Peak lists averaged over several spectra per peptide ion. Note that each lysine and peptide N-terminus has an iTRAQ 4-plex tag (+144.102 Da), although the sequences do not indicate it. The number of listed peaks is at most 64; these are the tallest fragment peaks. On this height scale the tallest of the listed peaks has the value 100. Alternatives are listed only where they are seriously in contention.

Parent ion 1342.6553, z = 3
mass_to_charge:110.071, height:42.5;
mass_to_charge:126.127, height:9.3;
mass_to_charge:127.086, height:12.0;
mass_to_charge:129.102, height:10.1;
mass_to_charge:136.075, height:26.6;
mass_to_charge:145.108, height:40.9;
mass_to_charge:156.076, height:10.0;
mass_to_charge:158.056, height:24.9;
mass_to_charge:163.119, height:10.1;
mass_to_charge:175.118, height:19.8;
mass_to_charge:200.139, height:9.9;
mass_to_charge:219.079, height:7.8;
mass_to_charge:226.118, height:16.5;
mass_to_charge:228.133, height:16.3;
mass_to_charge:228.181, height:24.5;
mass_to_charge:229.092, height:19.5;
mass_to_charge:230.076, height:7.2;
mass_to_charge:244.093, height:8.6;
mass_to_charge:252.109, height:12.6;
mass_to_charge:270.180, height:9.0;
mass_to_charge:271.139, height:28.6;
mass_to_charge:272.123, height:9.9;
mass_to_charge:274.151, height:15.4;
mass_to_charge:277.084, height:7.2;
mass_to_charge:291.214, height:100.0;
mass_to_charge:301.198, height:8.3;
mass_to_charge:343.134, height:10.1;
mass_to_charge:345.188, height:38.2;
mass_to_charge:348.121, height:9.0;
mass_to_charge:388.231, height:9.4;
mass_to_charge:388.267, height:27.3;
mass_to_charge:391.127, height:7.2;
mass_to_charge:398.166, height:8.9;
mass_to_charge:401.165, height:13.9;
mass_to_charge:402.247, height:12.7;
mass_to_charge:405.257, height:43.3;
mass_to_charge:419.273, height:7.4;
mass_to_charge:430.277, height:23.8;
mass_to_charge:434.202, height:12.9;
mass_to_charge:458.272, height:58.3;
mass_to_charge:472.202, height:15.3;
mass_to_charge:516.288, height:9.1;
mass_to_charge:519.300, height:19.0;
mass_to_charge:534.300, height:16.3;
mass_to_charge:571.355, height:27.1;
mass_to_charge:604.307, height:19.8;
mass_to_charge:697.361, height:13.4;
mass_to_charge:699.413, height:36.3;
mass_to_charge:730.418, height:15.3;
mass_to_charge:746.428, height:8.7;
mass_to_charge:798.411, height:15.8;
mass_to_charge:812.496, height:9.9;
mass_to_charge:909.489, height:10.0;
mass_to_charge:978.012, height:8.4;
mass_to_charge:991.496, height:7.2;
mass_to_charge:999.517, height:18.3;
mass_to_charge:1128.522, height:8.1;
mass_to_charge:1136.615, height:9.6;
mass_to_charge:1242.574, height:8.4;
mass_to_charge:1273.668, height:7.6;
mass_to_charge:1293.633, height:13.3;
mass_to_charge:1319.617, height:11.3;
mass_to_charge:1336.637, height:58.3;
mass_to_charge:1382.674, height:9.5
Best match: EAILQIYQNYDNQTINNNHVNPHQQNNMNQK - high
Modified residues: only the fixed ones | Formula: C165[13C]6H265N53[15N]2O56S | Theoretical neutral mass: 4024.9442 Da | Intensity explained: 51% | Backbone bonds with an ion: 9 of 30 | Residues whose order the peaks leave open: Y7-N21, P22-N29
Marked peaks:
* 291.214 = y1
* 458.272 = b3
* 1336.637 = parent-H2O+++
* 110.071 = Imm-H
* 145.108 = tag ion
* 345.188 = b2
* 699.413 = b5
* 571.355 = b4
* 136.075 = Imm-Y
* 430.277 = a3
* 229.092 = internal-NN
* 228.133 = internal-IN
* 274.151 = b1
* 402.247 = y2-NH3
* 252.109 = internal-NH
* 343.134 = internal-NNN
* 200.139 = internal-IN-CO
* 812.496 = b6
* 1382.674 = y10
* 516.288 = y3-NH3
* 419.273 = y2
* 230.076 = internal-DN

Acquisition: The sample was sourced from Plasmodium falciparum. The experiment used HCD for fragmentation.